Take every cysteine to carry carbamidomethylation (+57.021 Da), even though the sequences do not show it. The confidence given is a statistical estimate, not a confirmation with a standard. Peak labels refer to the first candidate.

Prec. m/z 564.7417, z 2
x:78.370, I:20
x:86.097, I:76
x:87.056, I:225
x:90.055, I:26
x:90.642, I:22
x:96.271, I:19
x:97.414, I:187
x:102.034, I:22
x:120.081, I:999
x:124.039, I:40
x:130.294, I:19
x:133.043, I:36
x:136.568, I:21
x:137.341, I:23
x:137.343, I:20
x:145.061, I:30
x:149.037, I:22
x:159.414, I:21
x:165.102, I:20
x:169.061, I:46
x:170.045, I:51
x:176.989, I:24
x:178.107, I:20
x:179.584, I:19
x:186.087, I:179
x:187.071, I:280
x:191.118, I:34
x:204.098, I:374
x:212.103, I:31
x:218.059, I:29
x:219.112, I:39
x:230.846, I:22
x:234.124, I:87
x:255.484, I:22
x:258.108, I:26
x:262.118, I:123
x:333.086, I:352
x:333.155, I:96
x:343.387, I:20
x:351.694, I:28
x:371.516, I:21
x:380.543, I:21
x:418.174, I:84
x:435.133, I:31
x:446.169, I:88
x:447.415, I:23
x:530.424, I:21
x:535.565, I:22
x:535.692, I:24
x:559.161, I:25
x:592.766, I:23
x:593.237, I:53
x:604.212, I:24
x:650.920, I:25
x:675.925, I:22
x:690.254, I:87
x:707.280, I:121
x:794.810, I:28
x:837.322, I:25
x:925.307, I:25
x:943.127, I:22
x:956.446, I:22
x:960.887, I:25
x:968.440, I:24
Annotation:
86.097 imm(L/I)
87.056 imm(N)
90.055 y1
120.081 imm(F)
133.043 a1
186.087 y2-18
187.071 y2-17
191.118 internal FA-28
204.098 y2
218.059 b2
219.112 internal FA
234.124 internal FN-28
258.108 y3-17
262.118 internal FN
333.086 b3
333.155 internal NFA
418.174 a4
446.169 b4
593.237 b5
690.254 b6-17
707.280 b6
837.322 b7-17
968.440 y9
Hits:
- CGDLFNFANA (prob. 0.99)
Chemical formula: C49H69N13O16S
Monoisotopic mass: 1127.4706 Da
Intensity explained: 75%
Protein: Basic 7S globulin 2 (Q8RVH5)
Organism: Glycine max
Observed mass: 1127.469 Da

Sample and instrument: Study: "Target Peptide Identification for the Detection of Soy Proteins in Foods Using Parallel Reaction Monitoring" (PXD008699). Derived from Glycine max. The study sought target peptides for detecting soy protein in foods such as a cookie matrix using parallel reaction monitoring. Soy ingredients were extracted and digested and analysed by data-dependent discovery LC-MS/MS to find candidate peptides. Soy ingredients extracted in 50 mM Tris-HCl pH 8.6 with 6 M urea, 20 mM DTT, 1% PVPP; in-solution trypsin digestion, C18 spin column cleanup; LC-MS/MS top 10 data-dependent acquisition on Q Exactive Plus Orbitrap. Recorded for this sample: material: seed (soy ingredient); extract: Tris-HCl urea DTT PVPP buffer, tryptic digest. The enzyme used for digestion was trypsin. Precursor fragmentation: HCD.